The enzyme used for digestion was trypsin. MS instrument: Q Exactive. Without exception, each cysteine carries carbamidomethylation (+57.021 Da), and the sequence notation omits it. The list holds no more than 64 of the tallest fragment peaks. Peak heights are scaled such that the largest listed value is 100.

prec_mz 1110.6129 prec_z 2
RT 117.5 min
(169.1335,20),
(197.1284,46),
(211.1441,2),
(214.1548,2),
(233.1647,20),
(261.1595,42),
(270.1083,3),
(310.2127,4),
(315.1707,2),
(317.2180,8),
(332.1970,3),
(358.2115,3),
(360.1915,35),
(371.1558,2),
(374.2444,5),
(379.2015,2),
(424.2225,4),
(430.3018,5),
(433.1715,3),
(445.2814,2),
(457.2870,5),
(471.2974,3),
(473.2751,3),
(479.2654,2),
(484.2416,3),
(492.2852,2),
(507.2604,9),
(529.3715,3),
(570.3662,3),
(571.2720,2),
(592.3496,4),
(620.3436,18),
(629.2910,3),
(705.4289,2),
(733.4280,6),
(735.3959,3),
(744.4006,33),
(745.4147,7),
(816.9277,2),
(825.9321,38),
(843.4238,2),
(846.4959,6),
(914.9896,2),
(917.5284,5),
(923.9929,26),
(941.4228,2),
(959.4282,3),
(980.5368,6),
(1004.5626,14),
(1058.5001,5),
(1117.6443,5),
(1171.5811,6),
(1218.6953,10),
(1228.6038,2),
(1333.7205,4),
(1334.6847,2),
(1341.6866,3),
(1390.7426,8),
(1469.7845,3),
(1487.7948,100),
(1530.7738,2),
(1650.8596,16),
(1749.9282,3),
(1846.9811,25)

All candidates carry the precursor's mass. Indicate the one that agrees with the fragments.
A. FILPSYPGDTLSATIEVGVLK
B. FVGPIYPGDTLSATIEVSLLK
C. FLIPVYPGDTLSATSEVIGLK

Candidate C: FLIPVYPGDTLSATSEVIGLK. Matches among the b and y ions: 7 for A, 0 for B and 23 for C.

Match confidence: very high
Annotated peaks:
- internal PV-CO, 169.1335
- internal PV, 197.1284
- internal IP, 211.1441
- a2, 233.1647
- b2, 261.1595
- internal PGD, 270.1083
- internal IPV, 310.2127
- y3, 317.2180
- internal PVY, 360.1915
- internal PGDT, 371.1558
- b3, 374.2444
- y4, 430.3018
- internal YPGD, 433.1715
- b4, 471.2974
- internal IPVY, 473.2751
- internal PGDTL, 484.2416
- y5, 529.3715
- b5, 570.3662
- internal PGDTLS, 571.2720
- internal PVYPGD, 629.2910
- a6, 705.4289
- b6, 733.4280
- y15-H2O^2+, 735.3959
- y15^2+, 744.4006
- y16-H2O^2+, 816.9277
- y16^2+, 825.9321
- y8, 846.4959
- y18-H2O^2+, 914.9896
- y9, 917.5284
- y18^2+, 923.9929
- y19^2+, 980.5368
- y10, 1004.5626
- y11, 1117.6443
- y12, 1218.6953
- y13, 1333.7205
- y14, 1390.7426
- y15-H2O, 1469.7845
- y15, 1487.7948
- y16, 1650.8596
- y17, 1749.9282
- y18, 1846.9811